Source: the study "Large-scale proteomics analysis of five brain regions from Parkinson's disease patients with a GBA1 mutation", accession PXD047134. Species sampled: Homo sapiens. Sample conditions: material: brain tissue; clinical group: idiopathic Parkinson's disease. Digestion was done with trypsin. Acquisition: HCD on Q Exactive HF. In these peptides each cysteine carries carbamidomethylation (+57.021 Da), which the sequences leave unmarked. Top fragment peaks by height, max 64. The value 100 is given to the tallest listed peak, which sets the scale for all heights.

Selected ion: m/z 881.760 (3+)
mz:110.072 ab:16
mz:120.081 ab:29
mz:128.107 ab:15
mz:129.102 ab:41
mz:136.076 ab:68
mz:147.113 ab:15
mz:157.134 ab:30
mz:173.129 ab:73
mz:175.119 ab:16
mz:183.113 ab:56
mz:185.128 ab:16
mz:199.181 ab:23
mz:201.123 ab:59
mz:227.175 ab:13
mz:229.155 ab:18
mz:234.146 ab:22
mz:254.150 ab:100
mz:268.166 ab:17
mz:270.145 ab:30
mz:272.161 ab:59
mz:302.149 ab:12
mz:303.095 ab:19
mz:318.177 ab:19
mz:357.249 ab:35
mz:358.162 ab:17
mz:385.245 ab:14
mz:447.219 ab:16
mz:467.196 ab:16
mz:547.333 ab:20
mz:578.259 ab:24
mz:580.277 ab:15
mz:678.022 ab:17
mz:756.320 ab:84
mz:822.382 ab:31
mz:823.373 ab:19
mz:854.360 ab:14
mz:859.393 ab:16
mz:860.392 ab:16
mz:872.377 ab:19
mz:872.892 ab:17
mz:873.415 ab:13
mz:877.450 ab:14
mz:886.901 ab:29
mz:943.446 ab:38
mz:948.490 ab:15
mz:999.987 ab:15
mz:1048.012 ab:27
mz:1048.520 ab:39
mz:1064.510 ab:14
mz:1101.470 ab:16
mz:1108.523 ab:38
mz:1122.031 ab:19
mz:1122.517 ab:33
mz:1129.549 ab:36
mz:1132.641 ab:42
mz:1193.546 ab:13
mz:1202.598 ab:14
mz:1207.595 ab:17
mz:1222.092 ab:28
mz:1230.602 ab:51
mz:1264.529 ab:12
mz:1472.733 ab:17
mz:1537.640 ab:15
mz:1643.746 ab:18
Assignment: VTSLDELLEGESYVCASNEPFRK
Match confidence: 99%
Mods: only the fixed ones; Bond coverage: 13 of 22; Organism: Homo sapiens; Order not fixed by the main ion series: V1-T2, S3-L4, G10-Y13, S17-E19, P20-R22
Fragment assignments: 120.081 [Imm-F], 129.102 [y(1)-18], 136.076 [Imm-Y], 147.113 [y(1)], 173.129 [a(2)], 183.113 [b(2)-18], 201.123 [b(2)], 270.145 [b(3)-18], 358.162 [int LDE], 547.333 [y(4)], 822.382 [y(14)^2], 877.450 [y(7)], 886.901 [y(15)^2], 943.446 [y(16)^2], 948.490 [y(8)], 999.987 [y(17)^2], 1064.510 [y(18)^2], 1108.523 [y(9)], 1122.031 [y(19)^2], 1207.595 [y(10)], 1222.092 [y(21)^2], 1643.746 [y(14)]